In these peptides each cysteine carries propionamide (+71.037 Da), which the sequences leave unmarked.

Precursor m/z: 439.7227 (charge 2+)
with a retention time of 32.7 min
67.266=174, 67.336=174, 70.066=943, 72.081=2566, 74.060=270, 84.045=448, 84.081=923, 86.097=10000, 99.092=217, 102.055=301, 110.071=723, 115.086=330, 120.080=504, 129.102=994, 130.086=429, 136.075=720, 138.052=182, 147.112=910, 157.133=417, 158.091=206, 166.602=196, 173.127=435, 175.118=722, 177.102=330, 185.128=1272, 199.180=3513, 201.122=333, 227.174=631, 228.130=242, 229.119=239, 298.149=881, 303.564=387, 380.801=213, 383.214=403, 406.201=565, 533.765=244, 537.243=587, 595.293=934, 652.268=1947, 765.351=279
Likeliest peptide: ILDTCSR
Certainty: low, 45%
Next best: LLDTCSR, low, 45%
Ions assigned for the leading candidate:
86.097	immonium L/I
199.180	a2
652.268	y5
175.118	y1
227.174	b2
537.243	y4
201.122	int. LD-CO
765.351	y6
74.060	immonium T
229.119	int. LD
158.091	y1-NH3

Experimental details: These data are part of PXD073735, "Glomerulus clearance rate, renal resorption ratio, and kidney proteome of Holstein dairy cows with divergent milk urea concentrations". Sample: Bos taurus. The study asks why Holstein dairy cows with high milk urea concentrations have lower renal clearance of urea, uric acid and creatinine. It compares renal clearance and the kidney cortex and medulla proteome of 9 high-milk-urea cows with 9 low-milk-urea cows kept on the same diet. Proteolytic enzyme: trypsin. Measurements were performed with Q Exactive HF as the instrument.